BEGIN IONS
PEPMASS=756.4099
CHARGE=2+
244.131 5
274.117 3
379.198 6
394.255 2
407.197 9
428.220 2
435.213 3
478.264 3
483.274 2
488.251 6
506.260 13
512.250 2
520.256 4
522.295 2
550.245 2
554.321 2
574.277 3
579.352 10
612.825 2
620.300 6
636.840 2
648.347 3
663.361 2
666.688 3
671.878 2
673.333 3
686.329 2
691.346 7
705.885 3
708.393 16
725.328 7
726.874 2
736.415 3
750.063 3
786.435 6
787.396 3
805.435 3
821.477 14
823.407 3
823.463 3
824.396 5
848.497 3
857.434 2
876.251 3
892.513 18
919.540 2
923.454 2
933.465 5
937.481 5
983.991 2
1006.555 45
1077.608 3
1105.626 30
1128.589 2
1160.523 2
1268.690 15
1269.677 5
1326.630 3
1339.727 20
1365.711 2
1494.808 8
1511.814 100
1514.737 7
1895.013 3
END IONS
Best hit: TAAYVNAIEK(cm)VFK
Estimated probability: 0.70
Observed mass: 1510.805 Da
Annotation: {"b3": 244.131, "a4": 379.198, "b4": 407.197, "a5": 478.264, "b5-H2O": 488.251, "b5": 506.260, "y4": 579.352, "b6": 620.300, "b7-H2O": 673.333, "b7": 691.346, "y12++": 705.885, "y5": 708.393, "b8-NH3": 787.396, "y6": 821.477, "y7": 892.513, "b9": 933.465, "y8": 1006.555, "y9": 1105.626, "y10": 1268.690, "y11": 1339.727, "b12": 1365.711, "precursor": 1511.814}

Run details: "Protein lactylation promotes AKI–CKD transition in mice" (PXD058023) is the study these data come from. Sample organism: Mus musculus. The sample: material: kidney. Protease: trypsin. MS instrument: timsTOF Pro. Fragment m/z values are singly charged equivalents where a charge could be assigned, and as recorded otherwise.